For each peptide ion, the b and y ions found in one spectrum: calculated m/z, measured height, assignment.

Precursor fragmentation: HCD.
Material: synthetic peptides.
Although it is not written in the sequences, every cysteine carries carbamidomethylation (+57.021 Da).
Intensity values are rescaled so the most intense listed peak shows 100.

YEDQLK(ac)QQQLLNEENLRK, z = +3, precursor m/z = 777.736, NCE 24
```text
147.113;3 (y1)
293.113;28 (b2)
408.140;12 (b3)
451.738;8 (y7++)
508.280;7 (y8++)
536.199;8 (b4)
564.822;3 (y9++)
602.286;4 (b9++)
628.852;7 (y10++)
649.283;10 (b5)
658.828;8 (b10++)
692.881;13 (y11++)
756.910;36 (y12++)
772.391;34 (b12++)
788.426;4 (y6)
819.388;8 (b6)
841.963;66 (y13++)
898.505;40 (y14++)
902.469;21 (y7)
947.447;8 (b7)
962.534;21 (y15++)
1015.553;10 (y8)
1020.048;100 (y16++)
1084.569;19 (y17++)
1128.637;3 (y9)
1316.648;3 (b10)
```

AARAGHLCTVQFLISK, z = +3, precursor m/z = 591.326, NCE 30
```text
143.081;2 (b2)
147.113;24 (y1)
234.145;64 (y2)
282.654;37 (b6++)
339.196;27 (b7++)
347.229;18 (y3)
419.211;28 (b8++)
460.313;4 (y4)
469.735;16 (b9++)
519.269;19 (b10++)
548.297;3 (y9++)
564.300;73 (b6)
583.298;100 (b11++)
607.381;12 (y5)
656.833;80 (b12++)
677.384;20 (b7)
713.375;31 (b13++)
735.440;20 (y6)
834.508;16 (y7)
837.415;3 (b8)
935.556;17 (y8)
938.463;3 (b9)
1037.531;9 (b10)
1095.587;17 (y9)
```

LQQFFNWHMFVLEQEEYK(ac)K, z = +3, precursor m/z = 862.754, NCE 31
```text
147.113;41 (y1)
242.150;100 (b2)
317.218;57 (y2)
370.208;14 (b3)
480.282;31 (y3)
609.324;8 (y4)
738.367;26 (y5)
866.425;22 (y6)
995.468;29 (y7)
1035.493;12 (y15++)
1108.552;62 (y8)
1109.027;27 (y16++)
1207.620;12 (y9)
1354.689;39 (y10)
1485.729;29 (y11)
1622.788;14 (y12)
```

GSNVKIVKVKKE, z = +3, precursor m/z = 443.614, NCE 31
```text
145.061;45 (b2)
148.060;100 (y1)
252.163;23 (y4++)
259.104;23 (b3)
276.155;92 (y2)
316.211;29 (y5++)
358.172;29 (b4)
365.745;10 (y6++)
404.250;61 (y3)
422.287;17 (y7++)
486.267;9 (b5)
486.334;92 (y8++)
503.319;76 (y4)
527.343;16 (b10++)
535.868;72 (y9++)
591.390;18 (b11++)
592.890;98 (y10++)
599.351;43 (b6)
631.414;58 (y5)
698.420;15 (b7)
730.482;29 (y6)
843.566;27 (y7)
971.661;7 (y8)
```

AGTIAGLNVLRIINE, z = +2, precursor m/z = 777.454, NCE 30
```text
230.114;31 (b3)
262.103;38 (y2)
343.198;12 (b4)
414.235;11 (b5)
533.822;35 (b11++)
644.373;23 (y5)
757.457;22 (y6)
856.525;10 (y7)
970.568;47 (y8)
1066.637;14 (b11)
1083.652;23 (y9)
1140.674;100 (y10)
1179.721;14 (b12)
1211.711;57 (y11)
1292.805;32 (b13)
```

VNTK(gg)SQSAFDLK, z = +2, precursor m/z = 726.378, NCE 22
```text
147.113;12 (y1)
214.119;11 (b2)
260.197;35 (y2)
315.166;8 (b3)
375.224;16 (y3)
522.292;13 (y4)
557.304;19 (b4)
569.299;10 (y9++)
593.329;10 (y5)
596.783;3 (b10++)
619.822;100 (y10++)
644.336;10 (b5)
653.325;5 (b11++)
676.844;34 (y11++)
680.361;21 (y6)
772.395;6 (b6)
808.420;15 (y7)
859.427;5 (b7)
895.452;66 (y8)
930.464;9 (b8)
1077.532;9 (b9)
1137.590;20 (y9)
1192.559;30 (b10)
1238.638;20 (y10)
1305.643;10 (b11)
```

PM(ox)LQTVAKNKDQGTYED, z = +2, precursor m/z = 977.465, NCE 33
```text
245.095;100 (b2)
263.087;5 (y2)
358.180;41 (b3)
426.151;6 (y3)
486.238;29 (b4)
587.286;8 (b5)
621.829;2 (b11++)
686.354;10 (b6)
712.278;6 (y6)
757.391;10 (b7)
764.893;5 (b14++)
846.425;5 (b15++)
885.486;6 (b8)
910.946;5 (b16++)
955.400;11 (y8)
999.529;3 (b9)
1069.443;16 (y9)
1197.538;12 (y10)
1268.575;20 (y11)
1367.644;9 (y12)
1468.691;11 (y13)
1596.750;3 (y14)
1709.834;4 (y15)
```

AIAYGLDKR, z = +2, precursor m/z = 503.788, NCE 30
```text
175.119;16 (y1)
185.128;66 (b2)
256.166;36 (b3)
294.677;6 (y5++)
303.214;56 (y2)
376.208;28 (y6++)
411.727;69 (y7++)
418.241;5 (y3)
419.229;2 (b4)
468.269;14 (y8++)
476.250;2 (b5)
531.325;6 (y4)
588.346;53 (y5)
704.361;2 (b7)
751.410;45 (y6)
822.447;100 (y7)
```

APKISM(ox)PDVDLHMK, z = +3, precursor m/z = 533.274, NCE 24
```text
147.113;25 (y1)
169.097;12 (b2)
278.153;12 (y2)
322.675;25 (b6++)
371.699;25 (y6++)
428.715;75 (b8++)
429.213;25 (y7++)
477.739;75 (y8++)
478.250;50 (b9++)
528.296;25 (y4)
643.323;62 (y5)
644.344;88 (b6)
651.315;12 (y11++)
660.834;25 (b12++)
715.363;50 (y12++)
742.392;100 (y6)
763.889;38 (y13++)
856.423;12 (b8)
857.419;25 (y7)
954.471;75 (y8)
```